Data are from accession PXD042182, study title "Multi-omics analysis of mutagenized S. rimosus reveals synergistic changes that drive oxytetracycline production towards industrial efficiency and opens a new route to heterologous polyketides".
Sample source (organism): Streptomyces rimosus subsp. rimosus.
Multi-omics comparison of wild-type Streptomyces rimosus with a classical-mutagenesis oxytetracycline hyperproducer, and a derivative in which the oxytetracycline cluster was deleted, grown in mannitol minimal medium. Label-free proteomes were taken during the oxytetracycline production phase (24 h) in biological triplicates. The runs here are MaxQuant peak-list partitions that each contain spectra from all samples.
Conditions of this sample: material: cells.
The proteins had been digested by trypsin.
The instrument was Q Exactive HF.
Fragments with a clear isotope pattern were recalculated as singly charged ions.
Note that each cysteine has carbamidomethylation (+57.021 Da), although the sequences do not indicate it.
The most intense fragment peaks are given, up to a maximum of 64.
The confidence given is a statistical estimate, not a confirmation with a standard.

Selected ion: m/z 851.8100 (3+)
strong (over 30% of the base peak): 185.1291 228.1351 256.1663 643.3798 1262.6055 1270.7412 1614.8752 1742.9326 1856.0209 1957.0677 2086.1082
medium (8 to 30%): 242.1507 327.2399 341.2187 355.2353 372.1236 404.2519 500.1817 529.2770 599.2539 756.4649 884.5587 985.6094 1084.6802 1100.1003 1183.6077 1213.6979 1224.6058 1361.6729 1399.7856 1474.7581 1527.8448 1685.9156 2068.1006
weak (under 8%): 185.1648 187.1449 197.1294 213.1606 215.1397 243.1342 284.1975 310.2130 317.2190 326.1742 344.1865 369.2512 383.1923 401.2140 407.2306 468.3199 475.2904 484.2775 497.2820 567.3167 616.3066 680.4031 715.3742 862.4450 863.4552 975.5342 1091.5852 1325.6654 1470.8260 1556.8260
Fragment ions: 317.2190 [y3] | 404.2519 [y4] | 475.2904 [y5] | 643.3798 [y7] | 756.4649 [y8] | 884.5587 [y9] | 985.6094 [y10] | 1084.6802 [y11] | 1270.7412 [y13] | 1399.7856 [y14] | 1470.8260 [y15] | 1527.8448 [y16] | 1614.8752 [y17] | 1685.9156 [y18] | 1742.9326 [y19] | 1856.0209 [y20] | 1957.0677 [y21] | 2086.1082 [y22] | 1100.1003 [y23^2] | 185.1291 [b2] | 256.1663 [b3] | 355.2353 [b4] | 468.3199 [b5] | 863.4552 [y19-NH3^2] | 2068.1006 [y22-H2O] | 1091.5852 [y23-NH3^2] | 680.4031 [b7-H2O] | 327.2399 [a4] | 185.1648 [internal VL-CO] | 187.1449 [internal TL-CO] | 197.1294 [internal TL-H2O] | 213.1606 [internal VL] | 215.1397 [internal TL] | 242.1507 [internal AAV] | 243.1342 [internal LE] | 284.1975 [internal AVL]
Best match: LAAVLETLGASGAEGEVTKLPAASGLK (99%)
PTMs: none; Molecular formula: C112H193N29O38; Calculated monoisotopic mass: 2552.4061 Da; Precursor mass error: +0.8 ppm; Explained intensity: 73%; Bond coverage: 21 of 26; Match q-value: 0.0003